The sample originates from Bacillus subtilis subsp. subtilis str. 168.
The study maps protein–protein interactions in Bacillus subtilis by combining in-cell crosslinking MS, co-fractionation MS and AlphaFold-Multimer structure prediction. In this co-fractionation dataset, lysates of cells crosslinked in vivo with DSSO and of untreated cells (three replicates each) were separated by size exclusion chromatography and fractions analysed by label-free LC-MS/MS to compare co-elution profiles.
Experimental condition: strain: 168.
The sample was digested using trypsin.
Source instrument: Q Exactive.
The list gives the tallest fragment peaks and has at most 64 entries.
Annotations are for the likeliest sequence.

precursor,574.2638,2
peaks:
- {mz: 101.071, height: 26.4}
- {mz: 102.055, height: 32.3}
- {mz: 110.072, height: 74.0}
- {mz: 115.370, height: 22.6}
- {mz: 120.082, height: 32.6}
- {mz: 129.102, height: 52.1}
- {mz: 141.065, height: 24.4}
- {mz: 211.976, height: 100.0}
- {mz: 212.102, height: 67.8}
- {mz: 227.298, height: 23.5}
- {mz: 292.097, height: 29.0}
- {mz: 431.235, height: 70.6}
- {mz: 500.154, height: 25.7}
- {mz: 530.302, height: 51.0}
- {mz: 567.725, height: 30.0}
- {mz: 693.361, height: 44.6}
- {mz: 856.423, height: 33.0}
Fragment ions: 101.071 is imm(Q), 292.097 is b3, 431.235 is y3, 530.302 is y4, 693.361 is y5, 856.423 is y6
Shortlist:
  SGM[Oxidation]YYVNQR[Methyl], probability 0.85
  something else, probability 0.15
Calculated mass: 1146.5128 Da; From protein: Small ribosomal subunit protein uS2 (rpsB, P21464); Position in protein: 87-95